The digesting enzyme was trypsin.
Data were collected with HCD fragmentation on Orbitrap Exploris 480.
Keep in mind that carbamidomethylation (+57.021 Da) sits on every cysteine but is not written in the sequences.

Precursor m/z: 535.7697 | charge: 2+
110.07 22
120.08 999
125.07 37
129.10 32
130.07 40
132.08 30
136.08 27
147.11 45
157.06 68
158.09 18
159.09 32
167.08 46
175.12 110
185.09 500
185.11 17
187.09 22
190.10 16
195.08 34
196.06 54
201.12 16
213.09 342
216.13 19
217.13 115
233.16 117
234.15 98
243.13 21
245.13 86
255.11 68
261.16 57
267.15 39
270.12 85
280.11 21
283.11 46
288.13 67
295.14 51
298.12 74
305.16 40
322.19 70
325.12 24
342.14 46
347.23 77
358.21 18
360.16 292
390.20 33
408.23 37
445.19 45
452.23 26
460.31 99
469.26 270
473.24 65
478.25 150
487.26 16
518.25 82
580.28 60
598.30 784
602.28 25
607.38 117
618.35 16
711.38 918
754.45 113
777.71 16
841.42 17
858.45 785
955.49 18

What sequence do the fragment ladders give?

From precursor m/z 535.7697 and charge 2+, the neutral mass comes to 1069.525 Da.

y-ion series, C-terminus onward, starting at 19.018 (water plus a proton):
y1 175.12: +156.10 = R
y2 322.19: +147.07 = F
y3 469.26: +147.07 = F
y4 598.30: +129.04 = E
y5 711.38: +113.08 = L/I
y6 858.45: +147.07 = F
y7 955.49: +97.04 = P
Step from the final y ion to the whole peptide (MH+): 115.04 = D

b ions, from the N-terminus, starting at a proton (1.007):
b2 213.09: +212.08 = possibly D + P (order not shown)
b3 360.16: +147.07 = F
b4 473.24: +113.08 = L/I
b5 602.28: +129.04 = E
The last b ion falls 450.24 short of MH+ minus water, which corresponds to a gap of unknown composition

Matched peptide: DPFLEFFR. Calculated mass: 1069.523 Da. The mass differences alone cannot distinguish L from I.

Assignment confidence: 0.99
Peak assignments: 175.12 = y1; 322.19 = y2; 469.26 = y3; 598.30 = y4; 711.38 = y5; 858.45 = y6; 955.49 = y7; 478.25 = y7 2+; 213.09 = b2; 360.16 = b3; 473.24 = b4; 602.28 = b5; 158.09 = y1-NH3; 305.16 = y2-NH3; 452.23 = y3-NH3; 580.28 = y4-H2O; 841.42 = y6-NH3; 195.08 = b2-H2O; 342.14 = b3-H2O; 185.09 = a2; 217.13 = internal-PF-CO; 233.16 = internal-FL-CO; 243.13 = internal-LE; 245.13 = internal-PF; 261.16 = internal-FL; 267.15 = internal-FF-CO; 295.14 = internal-FF; 358.21 = internal-PFL; 390.20 = internal-FLE; 120.08 = imm(F)